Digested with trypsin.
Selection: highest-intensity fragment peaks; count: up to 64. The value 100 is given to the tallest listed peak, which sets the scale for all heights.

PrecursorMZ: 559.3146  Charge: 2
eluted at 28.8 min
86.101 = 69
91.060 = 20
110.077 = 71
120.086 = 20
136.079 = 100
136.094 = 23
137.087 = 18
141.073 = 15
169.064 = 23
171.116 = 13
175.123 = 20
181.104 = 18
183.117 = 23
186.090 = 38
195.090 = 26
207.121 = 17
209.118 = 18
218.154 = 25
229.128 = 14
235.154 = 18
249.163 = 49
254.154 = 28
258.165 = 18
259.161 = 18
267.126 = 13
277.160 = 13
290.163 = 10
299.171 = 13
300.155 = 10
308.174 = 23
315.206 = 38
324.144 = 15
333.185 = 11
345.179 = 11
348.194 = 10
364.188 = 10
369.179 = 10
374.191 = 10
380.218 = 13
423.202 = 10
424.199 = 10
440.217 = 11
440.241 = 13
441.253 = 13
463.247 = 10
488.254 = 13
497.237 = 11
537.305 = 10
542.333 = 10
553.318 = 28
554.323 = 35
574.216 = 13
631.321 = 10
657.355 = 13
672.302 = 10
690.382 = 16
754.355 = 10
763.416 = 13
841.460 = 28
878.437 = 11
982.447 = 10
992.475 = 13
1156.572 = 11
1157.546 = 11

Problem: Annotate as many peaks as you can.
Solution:
218.154	y(2) +AK
315.206	y(3) +P
542.333	y(5) +NL
657.355	y(6) +D
841.460	y(8) +AL
277.160	b(2) +IY
348.194	b(3) +A
249.163	a(2)
300.155	int ALD
440.217	int DNLP
136.079	imm Y

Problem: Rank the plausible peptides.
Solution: {"IYALDNLPAK": "near certain"}
Likely also present: ANIYVC(cam)GPTVYDDAHLGHAR, charge 4, m/z 558.02; its peaks: y(1) 175.123, b(2) 186.090, b(3) 299.171, y(4) 440.241, y(5) 553.318, y(6) 690.382